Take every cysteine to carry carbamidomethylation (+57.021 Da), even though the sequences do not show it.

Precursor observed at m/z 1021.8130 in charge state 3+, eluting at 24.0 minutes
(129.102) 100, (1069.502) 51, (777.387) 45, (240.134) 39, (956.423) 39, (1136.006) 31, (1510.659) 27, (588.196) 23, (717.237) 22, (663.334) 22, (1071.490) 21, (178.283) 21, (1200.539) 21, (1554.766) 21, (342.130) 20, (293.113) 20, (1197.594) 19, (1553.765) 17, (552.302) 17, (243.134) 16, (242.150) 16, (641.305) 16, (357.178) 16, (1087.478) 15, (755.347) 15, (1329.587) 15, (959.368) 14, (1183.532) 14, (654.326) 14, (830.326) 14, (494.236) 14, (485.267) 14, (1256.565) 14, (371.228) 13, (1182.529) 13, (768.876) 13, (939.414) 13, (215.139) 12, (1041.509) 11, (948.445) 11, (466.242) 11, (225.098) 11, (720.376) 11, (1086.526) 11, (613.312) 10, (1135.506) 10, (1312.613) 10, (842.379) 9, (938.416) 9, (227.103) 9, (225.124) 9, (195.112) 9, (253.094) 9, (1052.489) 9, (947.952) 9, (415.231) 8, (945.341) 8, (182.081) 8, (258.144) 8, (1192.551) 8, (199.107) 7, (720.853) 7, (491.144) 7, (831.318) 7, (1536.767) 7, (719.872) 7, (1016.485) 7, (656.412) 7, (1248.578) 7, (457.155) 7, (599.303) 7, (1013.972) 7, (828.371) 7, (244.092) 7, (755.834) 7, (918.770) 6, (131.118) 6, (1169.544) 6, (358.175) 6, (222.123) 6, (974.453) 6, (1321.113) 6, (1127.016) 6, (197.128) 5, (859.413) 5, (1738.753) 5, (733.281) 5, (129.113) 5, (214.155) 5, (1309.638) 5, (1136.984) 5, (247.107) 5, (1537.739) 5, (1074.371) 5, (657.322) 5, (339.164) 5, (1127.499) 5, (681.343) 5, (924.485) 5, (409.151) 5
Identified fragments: 1069.502 = b9, 777.387 = b13²⁺, 240.134 = int EK-H2O, 956.423 = b8, 1510.659 = y12, 588.196 = int PEDMD, 717.237 = int PEDMDE, 663.334 = b11²⁺, 1554.766 = b13 iso1, 342.130 = int DPE, 293.113 = y2-H2O, 1197.594 = b10, 1553.765 = b13, 552.302 = y4, 243.134 = int EI, 242.150 = b2, 641.305 = b5, 357.178 = b3, 755.347 = b6, 1183.532 = b20-NH3²⁺, 654.326 = b11-H2O²⁺, 494.236 = b4, 1256.565 = b21²⁺, 371.228 = int IEK, 768.876 = b13-NH3²⁺, 215.139 = int EI-CO, 1041.509 = a9, 466.242 = a4, 225.098 = int DH-CO, 720.376 = b12²⁺ iso1, 613.312 = a5, 1135.506 = b19²⁺, 842.379 = b7, 938.416 = b8-H2O, 227.103 = int PE, 225.124 = b2-NH3, 253.094 = int DH, 1052.489 = b9-NH3, 947.952 = b16²⁺, 182.081 = y1, 258.144 = int EK, 199.107 = int PE-CO, 491.144 = int EDMD, 719.872 = b12²⁺, 457.155 = int DPED, 599.303 = b10²⁺, 244.092 = int QD, 755.834 = y12²⁺, 1169.544 = y9, 1738.753 = y14, 214.155 = a2, 339.164 = b3-H2O, 681.343 = y5
Peptide: IQDHFNSNIKQLDPEDMDEIEKIEY
Estimated confidence: 99%
Modified residues: none
Chemical formula: C133H203N33O48S
Calculated monoisotopic mass: 3062.4179 Da
Cleavages seen: 17 of 24
Source protein: ATP-dependent RNA helicase DDX25 (Ddx25, Q9QY15)
Location: 460-484
Measured neutral mass: 3062.417 Da
Residues whose order the peaks leave open: I1-Q2, P14-D16, M17-E19, K22-E24

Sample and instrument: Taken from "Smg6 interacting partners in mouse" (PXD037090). The specimen is from Mus musculus. The sample: material: chromatoid body from testis; genotype: control (Smg6 floxed, Ngn3-Cre negative); extract: DDX4 immunoprecipitation (chromatoid body isolation). The protease here was trypsin. The instrument in this experiment was LTQ Orbitrap Elite; ions were fragmented by HCD.